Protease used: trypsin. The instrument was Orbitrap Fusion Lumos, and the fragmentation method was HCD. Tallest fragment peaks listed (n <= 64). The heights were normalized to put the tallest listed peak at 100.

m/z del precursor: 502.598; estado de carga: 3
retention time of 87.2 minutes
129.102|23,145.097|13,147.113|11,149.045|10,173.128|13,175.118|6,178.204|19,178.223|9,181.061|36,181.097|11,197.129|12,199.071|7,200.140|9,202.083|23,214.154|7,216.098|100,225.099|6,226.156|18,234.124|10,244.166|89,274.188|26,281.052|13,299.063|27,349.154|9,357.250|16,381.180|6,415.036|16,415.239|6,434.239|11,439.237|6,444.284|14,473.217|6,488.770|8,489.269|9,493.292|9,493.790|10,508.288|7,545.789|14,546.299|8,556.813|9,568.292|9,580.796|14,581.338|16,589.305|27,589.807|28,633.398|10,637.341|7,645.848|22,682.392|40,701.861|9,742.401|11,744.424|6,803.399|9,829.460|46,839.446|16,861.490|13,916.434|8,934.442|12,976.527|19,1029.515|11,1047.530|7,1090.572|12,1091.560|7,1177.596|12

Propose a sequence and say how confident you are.
  SQLSNFFTHSLPK (99%)

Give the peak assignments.
b(2) 216.098
y(2) 244.166
y(7) 829.460
y(6) 682.392
y(10)^2+i 589.807
y(10)^2 589.305
int SN 202.083
y(1)-H2O 129.102
y(11)^2 645.848
y(8) 976.527
y(2)-H2O 226.156
y(3) 357.250
y(5) 581.338
y(4) 444.284
y(9)^2 545.789
y(10)-NH3^2 580.796
y(9) 1090.572
y(10) 1177.596
y(1) 147.113
y(8)^2+i 489.269
int SNF 349.154
y(8)^2 488.770
y(11)-NH3^2 637.341
b(2)-NH3 199.071
int FTHS 473.217
int HS 225.099

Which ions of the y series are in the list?
y1, y2, y3, y4, y5, y6, y7, y8, y9, y10 and y11.

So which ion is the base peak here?
The signal at m/z 216.098 corresponds to b(2), namely the first 2 residues (SQ), charge 1+.

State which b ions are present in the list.
b2.

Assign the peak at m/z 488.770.
The peak at m/z 488.770 is assigned to y(8)^2, which represents the last 8 residues (FFTHSLPK), charge 2+.